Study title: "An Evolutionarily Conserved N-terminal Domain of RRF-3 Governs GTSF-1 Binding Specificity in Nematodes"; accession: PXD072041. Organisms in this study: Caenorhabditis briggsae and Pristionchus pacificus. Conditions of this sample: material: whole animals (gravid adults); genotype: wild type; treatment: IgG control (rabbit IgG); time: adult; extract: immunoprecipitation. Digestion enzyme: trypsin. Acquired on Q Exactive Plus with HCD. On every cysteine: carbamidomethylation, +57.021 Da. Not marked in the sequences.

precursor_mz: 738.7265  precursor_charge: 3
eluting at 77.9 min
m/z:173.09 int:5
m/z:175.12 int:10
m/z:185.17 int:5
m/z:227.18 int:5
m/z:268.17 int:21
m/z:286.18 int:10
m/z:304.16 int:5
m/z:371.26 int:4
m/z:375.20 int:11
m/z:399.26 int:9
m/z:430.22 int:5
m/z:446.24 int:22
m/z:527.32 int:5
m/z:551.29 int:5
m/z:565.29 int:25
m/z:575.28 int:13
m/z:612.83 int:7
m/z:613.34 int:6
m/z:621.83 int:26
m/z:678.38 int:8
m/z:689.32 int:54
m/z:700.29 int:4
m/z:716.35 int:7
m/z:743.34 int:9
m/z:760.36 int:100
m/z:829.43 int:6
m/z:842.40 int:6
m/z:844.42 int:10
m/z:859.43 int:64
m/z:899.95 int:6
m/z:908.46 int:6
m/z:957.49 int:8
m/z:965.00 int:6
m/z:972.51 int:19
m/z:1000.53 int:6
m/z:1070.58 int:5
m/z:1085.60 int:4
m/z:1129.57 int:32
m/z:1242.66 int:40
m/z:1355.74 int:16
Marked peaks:
* 173.09 = b2
* 175.12 = y1
* 227.18 = internal LL
* 268.17 = b3-H2O
* 286.18 = b3
* 304.16 = y2
* 371.26 = a4
* 375.20 = y3
* 399.26 = b4
* 430.22 = y8 2+
* 446.24 = y4
* 527.32 = b5
* 565.29 = b10 2+
* 575.28 = y5
* 612.83 = b11-H2O 2+
* 621.83 = b11 2+
* 678.38 = b12 2+
* 689.32 = y6
* 743.34 = y7-NH3
* 760.36 = y7
* 842.40 = y8-NH3
* 859.43 = y8
* 899.95 = y16-NH3 2+
* 908.46 = y16 2+
* 965.00 = y17 2+
* 972.51 = y9
* 1000.53 = b9
* 1085.60 = y10
* 1129.57 = b10
* 1242.66 = b11
* 1355.74 = b12
Peptide candidates:
- ATLLQSEKEELLVANEAAER (99%)
Modifications: none | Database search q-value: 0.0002 | Residues whose order the peaks leave open: A1-T2, S6-E9